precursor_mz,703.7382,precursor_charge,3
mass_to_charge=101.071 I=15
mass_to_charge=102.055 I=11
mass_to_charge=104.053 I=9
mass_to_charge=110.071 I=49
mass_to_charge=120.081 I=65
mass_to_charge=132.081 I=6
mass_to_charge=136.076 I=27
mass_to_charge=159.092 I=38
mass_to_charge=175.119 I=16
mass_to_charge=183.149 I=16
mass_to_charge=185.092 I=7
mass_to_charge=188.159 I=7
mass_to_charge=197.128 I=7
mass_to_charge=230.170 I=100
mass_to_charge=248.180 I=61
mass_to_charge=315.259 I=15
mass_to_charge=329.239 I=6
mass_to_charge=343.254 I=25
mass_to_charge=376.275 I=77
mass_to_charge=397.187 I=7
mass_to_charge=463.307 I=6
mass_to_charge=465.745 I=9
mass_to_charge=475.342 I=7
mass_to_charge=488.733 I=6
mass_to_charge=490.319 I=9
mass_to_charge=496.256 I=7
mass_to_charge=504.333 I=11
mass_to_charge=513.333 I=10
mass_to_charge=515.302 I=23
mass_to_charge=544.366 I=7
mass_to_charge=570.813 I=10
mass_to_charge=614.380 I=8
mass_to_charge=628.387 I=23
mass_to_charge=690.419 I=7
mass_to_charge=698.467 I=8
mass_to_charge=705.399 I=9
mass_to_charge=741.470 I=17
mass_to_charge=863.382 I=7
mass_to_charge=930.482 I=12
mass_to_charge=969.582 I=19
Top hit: [TMT6plex]-GLDIILDPLGGSDTHK[TMT6plex] - 98%
Mods: a TMT 6/10/11-plex tag on the N-terminus and a TMT 6/10/11-plex tag on K16; Error: +2.1 ppm; Explained intensity: 46%; Backbone bonds with an ion: 8 of 15; Protein: Vesicle amine transport 1 (VAT1, I3IX29); Taxon: Oreochromis niloticus; Residues the ladder does not order: G1-D3, L6-D7, P8-L9, G10-D13
Peak annotations: 110.071 [H immonium], 230.170 [intact tag], 376.275 [y1], 465.745 [y7^2+], 513.333 [y2], 515.302 [b3], 570.813 [y9^2+], 614.380 [y3], 628.387 [b4], 741.470 [b5], 930.482 [y7], 969.582 [b7]

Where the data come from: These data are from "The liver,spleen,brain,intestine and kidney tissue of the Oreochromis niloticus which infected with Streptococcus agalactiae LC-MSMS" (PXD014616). Species sampled: Oreochromis niloticus niloticus. The sample: fraction: 10. The proteins underwent trypsin digestion. The mass spectrometer used was Q Exactive, with HCD as the fragmentation method.